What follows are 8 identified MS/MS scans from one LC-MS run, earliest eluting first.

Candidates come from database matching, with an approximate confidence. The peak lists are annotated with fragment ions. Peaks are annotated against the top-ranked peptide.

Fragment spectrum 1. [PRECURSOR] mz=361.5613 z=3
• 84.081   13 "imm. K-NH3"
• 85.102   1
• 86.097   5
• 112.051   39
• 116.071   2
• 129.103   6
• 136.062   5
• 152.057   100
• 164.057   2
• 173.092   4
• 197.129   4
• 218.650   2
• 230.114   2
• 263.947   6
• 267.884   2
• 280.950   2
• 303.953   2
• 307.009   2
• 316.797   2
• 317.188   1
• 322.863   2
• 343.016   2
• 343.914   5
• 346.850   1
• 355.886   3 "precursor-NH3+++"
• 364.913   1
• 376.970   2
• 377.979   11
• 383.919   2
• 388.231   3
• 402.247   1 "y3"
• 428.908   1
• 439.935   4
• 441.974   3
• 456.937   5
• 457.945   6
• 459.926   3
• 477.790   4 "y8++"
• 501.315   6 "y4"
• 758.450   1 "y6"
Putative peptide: KPVEKVQRV
Assignment confidence: very likely, 90%
Other candidates: none
Monoisotopic mass: 1081.6608 Da | Error: +1.2 ppm | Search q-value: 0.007 | Source protein: E3 ubiquitin-protein ligase RNF216 (RNF216, Q9NWF9) | Position in protein: 773-781 | Precursor neutral mass: 1081.662 Da

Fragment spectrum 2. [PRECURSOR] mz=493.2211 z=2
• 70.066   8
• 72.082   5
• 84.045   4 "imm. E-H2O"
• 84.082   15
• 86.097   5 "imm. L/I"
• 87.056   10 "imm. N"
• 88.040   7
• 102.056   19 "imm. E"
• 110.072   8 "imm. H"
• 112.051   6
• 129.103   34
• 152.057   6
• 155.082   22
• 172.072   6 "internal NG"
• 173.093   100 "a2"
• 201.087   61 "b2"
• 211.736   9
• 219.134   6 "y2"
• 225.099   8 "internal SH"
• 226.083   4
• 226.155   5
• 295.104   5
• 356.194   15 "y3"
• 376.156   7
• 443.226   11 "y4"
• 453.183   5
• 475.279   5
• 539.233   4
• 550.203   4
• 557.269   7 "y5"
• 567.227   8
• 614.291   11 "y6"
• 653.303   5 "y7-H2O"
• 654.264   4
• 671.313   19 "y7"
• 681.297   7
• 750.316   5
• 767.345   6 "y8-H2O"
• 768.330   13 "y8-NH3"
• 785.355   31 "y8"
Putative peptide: AENGGNSHSL
Assignment confidence: near certain, 99%
Other candidates: none
Monoisotopic mass: 984.4261 Da | Error: +1.6 ppm | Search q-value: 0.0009 | Source protein: Elongator complex protein 4 (ELP4, Q96EB1) | Position in protein: 272-281 | Precursor neutral mass: 984.428 Da

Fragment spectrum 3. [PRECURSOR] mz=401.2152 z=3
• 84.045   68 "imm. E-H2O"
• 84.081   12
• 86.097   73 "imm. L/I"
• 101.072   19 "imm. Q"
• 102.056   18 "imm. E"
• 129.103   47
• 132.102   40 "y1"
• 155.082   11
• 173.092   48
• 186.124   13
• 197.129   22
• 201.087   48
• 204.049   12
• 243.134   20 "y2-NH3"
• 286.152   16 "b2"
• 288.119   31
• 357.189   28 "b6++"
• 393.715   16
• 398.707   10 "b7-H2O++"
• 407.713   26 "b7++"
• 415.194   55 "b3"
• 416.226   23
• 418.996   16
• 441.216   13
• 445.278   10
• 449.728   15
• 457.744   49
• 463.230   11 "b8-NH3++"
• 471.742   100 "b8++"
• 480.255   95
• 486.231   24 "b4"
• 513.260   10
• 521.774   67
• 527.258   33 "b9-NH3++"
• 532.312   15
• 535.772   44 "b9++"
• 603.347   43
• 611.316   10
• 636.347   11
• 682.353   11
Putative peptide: REEAARTQQL
Assignment confidence: near certain, 99%
Other candidates: none
Monoisotopic mass: 1200.6211 Da | Error: +2.2 ppm | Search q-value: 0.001 | Source protein: Ubiquinol-cytochrome-c reductase complex assembly factor 3 (UQCC3, Q6UW78) | Position in protein: 50-59 | Precursor neutral mass: 1200.624 Da

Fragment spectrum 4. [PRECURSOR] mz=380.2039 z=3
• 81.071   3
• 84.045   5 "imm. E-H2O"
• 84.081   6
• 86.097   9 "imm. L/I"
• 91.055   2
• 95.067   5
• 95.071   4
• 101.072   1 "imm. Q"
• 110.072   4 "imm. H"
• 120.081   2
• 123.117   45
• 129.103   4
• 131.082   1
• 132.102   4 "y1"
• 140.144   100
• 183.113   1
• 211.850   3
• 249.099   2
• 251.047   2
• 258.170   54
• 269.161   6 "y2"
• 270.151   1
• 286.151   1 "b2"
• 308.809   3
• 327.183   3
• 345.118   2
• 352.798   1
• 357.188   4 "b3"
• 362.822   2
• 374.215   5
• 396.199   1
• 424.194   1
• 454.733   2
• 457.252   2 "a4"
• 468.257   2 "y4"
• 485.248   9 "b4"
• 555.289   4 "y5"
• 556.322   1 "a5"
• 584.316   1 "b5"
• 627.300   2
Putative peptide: REAQVSAQHL
Assignment confidence: very likely, 90%
Other candidates: none
Monoisotopic mass: 1137.5891 Da | Error: +0.7 ppm | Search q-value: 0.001 | Source protein: Citron Rho-interacting kinase (CIT, O14578) | Position in protein: 701-710 | Precursor neutral mass: 1137.590 Da

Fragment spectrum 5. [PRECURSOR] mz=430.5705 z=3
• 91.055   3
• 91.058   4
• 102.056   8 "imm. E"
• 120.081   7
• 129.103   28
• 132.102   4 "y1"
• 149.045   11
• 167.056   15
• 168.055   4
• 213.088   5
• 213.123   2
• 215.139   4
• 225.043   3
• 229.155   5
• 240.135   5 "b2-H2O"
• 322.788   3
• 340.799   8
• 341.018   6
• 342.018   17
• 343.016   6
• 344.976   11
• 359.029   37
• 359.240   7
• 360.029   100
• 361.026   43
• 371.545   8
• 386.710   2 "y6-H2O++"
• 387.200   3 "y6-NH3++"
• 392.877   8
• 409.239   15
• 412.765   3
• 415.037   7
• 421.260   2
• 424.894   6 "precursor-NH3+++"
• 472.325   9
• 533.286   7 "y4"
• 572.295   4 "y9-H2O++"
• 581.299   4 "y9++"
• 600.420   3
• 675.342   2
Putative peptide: KELEEKNRML
Assignment confidence: very likely, 90%
Other candidates: none
Monoisotopic mass: 1288.6809 Da | Error: +6.8 ppm | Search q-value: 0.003 | Source protein: General transcription factor IIH subunit 1 (GTF2H1, P32780) | Position in protein: 109-118 | Precursor neutral mass: 1288.690 Da

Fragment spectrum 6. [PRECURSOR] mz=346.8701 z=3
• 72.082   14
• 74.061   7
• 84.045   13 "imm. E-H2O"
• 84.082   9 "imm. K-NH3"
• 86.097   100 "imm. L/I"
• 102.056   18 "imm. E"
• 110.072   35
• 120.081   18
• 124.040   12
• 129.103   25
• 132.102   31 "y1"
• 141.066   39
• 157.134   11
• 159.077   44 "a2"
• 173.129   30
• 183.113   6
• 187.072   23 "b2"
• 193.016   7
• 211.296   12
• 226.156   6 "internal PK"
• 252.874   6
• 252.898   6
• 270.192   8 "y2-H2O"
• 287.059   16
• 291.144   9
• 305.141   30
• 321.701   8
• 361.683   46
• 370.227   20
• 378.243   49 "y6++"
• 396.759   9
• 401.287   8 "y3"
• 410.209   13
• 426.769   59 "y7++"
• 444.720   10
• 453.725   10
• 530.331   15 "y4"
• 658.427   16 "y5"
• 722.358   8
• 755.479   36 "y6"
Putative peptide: GEPPKEIRL
Assignment confidence: near certain, 99%
Other candidates: none
Monoisotopic mass: 1037.5869 Da | Error: +1.5 ppm | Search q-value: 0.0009 | Source protein: Ribonucleoprotein PTB-binding 2 (RAVER2, Q9HCJ3) | Position in protein: 571-579 | Precursor neutral mass: 1037.588 Da

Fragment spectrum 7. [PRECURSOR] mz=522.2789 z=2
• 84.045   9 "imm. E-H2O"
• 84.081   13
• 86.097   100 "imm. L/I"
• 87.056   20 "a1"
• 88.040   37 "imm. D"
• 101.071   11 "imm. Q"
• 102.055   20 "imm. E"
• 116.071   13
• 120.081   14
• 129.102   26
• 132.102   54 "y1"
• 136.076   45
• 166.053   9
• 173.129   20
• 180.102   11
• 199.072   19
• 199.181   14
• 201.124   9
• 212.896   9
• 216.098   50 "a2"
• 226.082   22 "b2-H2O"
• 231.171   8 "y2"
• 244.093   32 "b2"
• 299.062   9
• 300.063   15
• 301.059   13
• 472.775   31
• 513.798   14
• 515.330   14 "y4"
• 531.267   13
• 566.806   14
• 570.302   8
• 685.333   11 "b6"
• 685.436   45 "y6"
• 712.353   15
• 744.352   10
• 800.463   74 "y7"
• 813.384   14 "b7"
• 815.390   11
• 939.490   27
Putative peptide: NEDGLRQVL
Assignment confidence: near certain, 99%
Other candidates: none
Monoisotopic mass: 1042.5407 Da | Error: +2.4 ppm | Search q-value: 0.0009 | Source protein: DNA replication complex GINS protein PSF1 (GINS1, Q14691) | Position in protein: 25-33 | Precursor neutral mass: 1042.543 Da

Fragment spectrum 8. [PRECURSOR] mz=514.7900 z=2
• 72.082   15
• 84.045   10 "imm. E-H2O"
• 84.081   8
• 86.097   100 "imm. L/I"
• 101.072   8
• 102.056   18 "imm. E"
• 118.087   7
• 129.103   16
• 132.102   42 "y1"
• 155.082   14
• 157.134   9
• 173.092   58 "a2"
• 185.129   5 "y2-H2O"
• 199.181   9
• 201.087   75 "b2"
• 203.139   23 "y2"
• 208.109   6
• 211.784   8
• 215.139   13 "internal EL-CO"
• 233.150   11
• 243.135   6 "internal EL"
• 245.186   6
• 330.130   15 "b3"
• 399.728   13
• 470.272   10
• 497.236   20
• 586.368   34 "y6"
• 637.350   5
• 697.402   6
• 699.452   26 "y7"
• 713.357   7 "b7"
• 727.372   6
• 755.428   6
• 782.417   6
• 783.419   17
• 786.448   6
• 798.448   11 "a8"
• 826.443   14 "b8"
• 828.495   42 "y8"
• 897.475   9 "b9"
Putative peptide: AEELGRGIAL
Assignment confidence: near certain, 99%
Other candidates: none
Monoisotopic mass: 1027.5662 Da | Error: -0.7 ppm | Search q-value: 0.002 | Source protein: Mitochondrial potassium channel ATP-binding subunit (ABCB8, Q9NUT2) | Position in protein: 368-377 | Precursor neutral mass: 1027.565 Da

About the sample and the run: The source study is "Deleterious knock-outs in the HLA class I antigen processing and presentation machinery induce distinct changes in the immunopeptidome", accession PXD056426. Material from Homo sapiens was analysed. The study examines how knocking out single genes of the HLA class I antigen processing and presentation machinery (B2M, TAP1, TAP2, TAPBP, IRF2, PDIA3, ERAP1, GANAB, SPPL3, CANX, CALR) in isogenic HAP1 cells changes the presented immunopeptidome compared with wild type cells. Three biological replicates per clone were immunoprecipitated for HLA-I peptides and measured by DDA and DIA, alongside shotgun proteomics. Conditions of this sample: strain: HAP1; material: cultured cells; extract: HLA class I immunopeptides (W6/32 immunoprecipitation). There was no protease digestion in this experiment. MS instrument: Q Exactive HF | fragmentation: HCD.